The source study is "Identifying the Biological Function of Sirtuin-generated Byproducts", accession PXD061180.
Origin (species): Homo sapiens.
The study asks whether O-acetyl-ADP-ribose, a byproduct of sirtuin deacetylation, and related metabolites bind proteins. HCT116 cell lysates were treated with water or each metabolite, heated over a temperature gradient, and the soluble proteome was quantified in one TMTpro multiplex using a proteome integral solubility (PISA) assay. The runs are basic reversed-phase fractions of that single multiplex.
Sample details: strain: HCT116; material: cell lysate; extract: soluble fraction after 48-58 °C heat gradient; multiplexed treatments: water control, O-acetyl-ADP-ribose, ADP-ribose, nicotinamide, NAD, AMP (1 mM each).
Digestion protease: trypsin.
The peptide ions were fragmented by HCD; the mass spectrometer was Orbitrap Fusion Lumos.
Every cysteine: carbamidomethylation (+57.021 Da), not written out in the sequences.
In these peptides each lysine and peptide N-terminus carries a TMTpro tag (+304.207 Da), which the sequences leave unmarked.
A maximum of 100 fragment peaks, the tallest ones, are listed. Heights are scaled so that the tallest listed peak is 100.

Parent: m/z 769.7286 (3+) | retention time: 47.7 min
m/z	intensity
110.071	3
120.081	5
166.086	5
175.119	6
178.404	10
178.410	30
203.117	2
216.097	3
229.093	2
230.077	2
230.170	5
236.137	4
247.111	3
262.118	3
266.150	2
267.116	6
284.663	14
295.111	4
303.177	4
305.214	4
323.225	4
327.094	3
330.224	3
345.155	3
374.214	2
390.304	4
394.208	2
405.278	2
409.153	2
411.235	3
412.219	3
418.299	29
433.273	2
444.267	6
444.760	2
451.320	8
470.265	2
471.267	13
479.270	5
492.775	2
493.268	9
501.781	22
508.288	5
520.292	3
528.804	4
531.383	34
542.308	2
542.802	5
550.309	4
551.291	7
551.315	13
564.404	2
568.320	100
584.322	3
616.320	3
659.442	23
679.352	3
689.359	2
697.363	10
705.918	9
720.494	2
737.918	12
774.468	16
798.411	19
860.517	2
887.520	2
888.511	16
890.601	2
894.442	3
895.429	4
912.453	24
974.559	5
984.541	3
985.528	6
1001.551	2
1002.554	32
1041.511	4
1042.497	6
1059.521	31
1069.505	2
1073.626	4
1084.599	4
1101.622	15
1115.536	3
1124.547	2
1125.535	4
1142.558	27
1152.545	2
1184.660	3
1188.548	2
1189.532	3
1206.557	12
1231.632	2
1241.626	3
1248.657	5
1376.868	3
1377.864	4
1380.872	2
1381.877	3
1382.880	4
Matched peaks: {"175.119": "y1 +R", "303.177": "y3 +GA", "374.214": "y4 +A", "471.267": "y5 +P", "236.137": "y5(2+)", "568.320": "y6 +P", "284.663": "y6(2+)", "697.363": "y7 +E", "798.411": "y8 +T", "912.453": "y9 +N", "1059.521": "y10 +F", "1206.557": "y11 +M[Oxidation]", "418.299": "b1 +L", "531.383": "b2 +L", "659.442": "b3 +Q", "774.468": "b4 +D", "888.511": "b5 +N", "1002.554": "b6 +N", "1101.622": "b7 +V", "1248.657": "b8 +M[Oxidation]", "551.291": "y6-NH3", "679.352": "y7-H2O", "894.442": "y9-H2O", "895.429": "y9-NH3", "1041.511": "y10-H2O", "1042.497": "y10-NH3", "1142.558": "y11-CH4SO", "1188.548": "y11-H2O", "1189.532": "y11-NH3", "1241.626": "y12-CH4SO", "984.541": "b6-H2O", "985.528": "b6-NH3", "1084.599": "b7-NH3", "1184.660": "b8-CH4SO", "1231.632": "b8-NH3", "390.304": "a1", "860.517": "a5", "974.559": "a6", "1073.626": "a7", "216.097": "internal NT", "229.093": "internal NN", "230.077": "internal DN", "247.111": "internal VM[Oxidation]", "262.118": "internal FN", "266.150": "internal PPA", "267.116": "internal M[Oxidation]F-CO", "295.111": "internal M[Oxidation]F", "394.208": "internal PPAGA", "409.153": "internal M[Oxidation]FN", "120.081": "immonium F", "305.214": "tag ion"}
Sequence: LLQDNNVM[Oxidation]FNTEPPAGAR - very high
Mods: oxidation on M8
Matched intensity: 69%
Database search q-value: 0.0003
Source protein: E3 ubiquitin-protein ligase RNF31 (RNF31, Q96EP0)
Organism: Homo sapiens